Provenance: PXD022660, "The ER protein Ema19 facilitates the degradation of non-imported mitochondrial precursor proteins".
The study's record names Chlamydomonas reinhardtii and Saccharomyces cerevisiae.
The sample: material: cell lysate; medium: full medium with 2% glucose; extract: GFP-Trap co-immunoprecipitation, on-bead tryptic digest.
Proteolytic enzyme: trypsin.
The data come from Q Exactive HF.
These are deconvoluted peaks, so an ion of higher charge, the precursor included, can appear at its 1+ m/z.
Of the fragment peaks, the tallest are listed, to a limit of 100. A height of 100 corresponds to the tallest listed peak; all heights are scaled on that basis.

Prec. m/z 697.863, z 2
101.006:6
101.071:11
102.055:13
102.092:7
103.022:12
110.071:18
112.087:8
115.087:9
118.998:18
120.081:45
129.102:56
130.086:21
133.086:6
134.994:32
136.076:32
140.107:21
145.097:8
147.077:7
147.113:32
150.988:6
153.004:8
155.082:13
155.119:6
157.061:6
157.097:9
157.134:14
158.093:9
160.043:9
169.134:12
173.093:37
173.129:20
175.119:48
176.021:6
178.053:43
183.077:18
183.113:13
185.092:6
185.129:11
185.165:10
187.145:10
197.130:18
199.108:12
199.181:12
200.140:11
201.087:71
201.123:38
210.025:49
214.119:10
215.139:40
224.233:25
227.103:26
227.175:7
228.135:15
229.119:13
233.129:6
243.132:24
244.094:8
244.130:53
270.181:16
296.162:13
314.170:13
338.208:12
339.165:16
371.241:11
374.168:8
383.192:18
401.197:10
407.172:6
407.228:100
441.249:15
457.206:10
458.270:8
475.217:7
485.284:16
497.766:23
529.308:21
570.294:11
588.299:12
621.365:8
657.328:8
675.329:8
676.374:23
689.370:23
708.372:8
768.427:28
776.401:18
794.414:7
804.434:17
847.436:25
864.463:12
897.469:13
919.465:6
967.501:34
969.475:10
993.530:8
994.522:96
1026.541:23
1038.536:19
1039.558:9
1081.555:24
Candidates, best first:
  EALSPEFTLPYK	confident, 99%
Modifications: none; Molecular formula: C66H99N13O20; Intensity explained: 37%; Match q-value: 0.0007; Species: Saccharomyces cerevisiae; Specificity: one end was not made by the enzyme; Order not shown by the fragments: E1-A2, T8-L9, P10-Y11
Peak assignments:
  407.228 y3
  994.522 y8
  201.087 b2
  129.102 y1-H2O
  120.081 immonium F
  173.093 a2
  147.113 y1
  136.076 immonium Y
  768.427 y6
  1081.555 y9
  497.766 y8(2+)
  130.086 y1-NH3
  383.192 b4-H2O
  183.077 b2-H2O
  314.170 b3
  102.055 a1
  296.162 b3-H2O
  897.469 y7
  588.299 int. PEFTL
  401.197 b4
  621.365 y5
  374.168 int. PEF
  475.217 int. PEFT